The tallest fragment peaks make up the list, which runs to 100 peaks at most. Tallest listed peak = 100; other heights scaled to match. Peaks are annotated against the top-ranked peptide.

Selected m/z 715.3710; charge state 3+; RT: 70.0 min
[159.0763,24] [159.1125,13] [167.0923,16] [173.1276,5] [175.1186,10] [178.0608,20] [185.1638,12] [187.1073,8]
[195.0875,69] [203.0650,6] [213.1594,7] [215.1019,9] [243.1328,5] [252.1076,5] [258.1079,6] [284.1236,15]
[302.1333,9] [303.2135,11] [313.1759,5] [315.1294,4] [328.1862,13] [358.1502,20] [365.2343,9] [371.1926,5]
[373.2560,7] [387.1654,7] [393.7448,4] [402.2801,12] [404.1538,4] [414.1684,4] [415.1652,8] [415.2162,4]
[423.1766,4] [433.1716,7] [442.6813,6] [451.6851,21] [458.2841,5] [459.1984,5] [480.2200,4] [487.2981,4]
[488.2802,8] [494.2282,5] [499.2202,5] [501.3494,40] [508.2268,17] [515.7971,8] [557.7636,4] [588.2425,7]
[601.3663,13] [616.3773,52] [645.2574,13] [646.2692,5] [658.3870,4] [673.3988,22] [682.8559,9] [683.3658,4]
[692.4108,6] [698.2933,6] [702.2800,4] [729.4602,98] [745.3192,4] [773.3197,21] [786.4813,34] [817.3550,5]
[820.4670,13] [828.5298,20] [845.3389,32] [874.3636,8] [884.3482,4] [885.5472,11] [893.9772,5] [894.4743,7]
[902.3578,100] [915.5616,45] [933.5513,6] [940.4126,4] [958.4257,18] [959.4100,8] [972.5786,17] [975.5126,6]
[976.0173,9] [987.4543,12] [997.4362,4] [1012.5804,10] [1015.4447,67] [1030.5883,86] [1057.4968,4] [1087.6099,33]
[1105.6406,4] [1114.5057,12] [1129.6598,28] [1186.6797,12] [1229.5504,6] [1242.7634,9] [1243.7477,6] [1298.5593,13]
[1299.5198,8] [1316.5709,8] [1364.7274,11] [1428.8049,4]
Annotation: 303.2135 [y2 +RK], 402.2801 [y3 +V], 501.3494 [y4 +V], 616.3773 [y5 +D], 729.4602 [y6 +L], 365.2343 [y6++], 828.5298 [y7 +V], 915.5616 [y8 +S], 458.2841 [y8++], 1030.5883 [y9 +D], 515.7971 [y9++], 1129.6598 [y10 +V], 893.9772 [y16++], 975.5126 [y17++ +Y], 195.0875 [b2 +GH], 358.1502 [b3 +Y], 459.1984 [b4 +T], 645.2574 [b5 +E(cam)], 702.2800 [b6 +G], 773.3197 [b7 +A], 387.1654 [b7++], 902.3578 [b8 +E], 451.6851 [b8++], 1015.4447 [b9 +L], 508.2268 [b9++], 1114.5057 [b10 +V], 557.7636 [b10++], 1229.5504 [b11 +D], 1316.5709 [b12 +S], 1012.5804 [y9-H2O], 884.3482 [b8-H2O], 442.6813 [b8-H2O++], 997.4362 [b9-H2O], 499.2202 [b9-H2O++], 1298.5593 [b12-H2O], 167.0923 [a2], 874.3636 [a8], 987.4543 [a9], 159.1125 [int. SV-CO], 185.1638 [int. LV-CO], 187.1073 [int. SV], 203.0650 [int. DS], 213.1594 [int. LV], 215.1019 [int. VD], 243.1328 [int. EL], 258.1079 [int. GAE], 284.1236 [int. VDS-H2O], 302.1333 [int. VDS], 315.1294 [int. E(cam)GA], 328.1862 [int. LVD], 371.1926 [int. GAEL], 415.2162 [int. LVDS], 588.2425 [int. HYTE(cam)], 894.4743 [y16++ 13C], 976.0173 [y17++ 13C]
Possible identities:
1. GHYTE(cam)GAELVDSVLDVVRK	55%
2. GHYTEGAE(cam)LVDSVLDVVRK	15%
Measured neutral mass: 2143.091 Da

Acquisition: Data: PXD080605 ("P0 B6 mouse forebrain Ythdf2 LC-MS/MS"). Sample organism: Mus musculus. The sample: strain: C57BL/6; material: forebrain; time: postnatal day 0; genotype: wild type; treatment: Ythdf2 antibody pull-down; extract: co-immunoprecipitation, in-gel digest. Protein cleavage by trypsin. Spectra were acquired by HCD fragmentation; the instrument was Q Exactive Plus.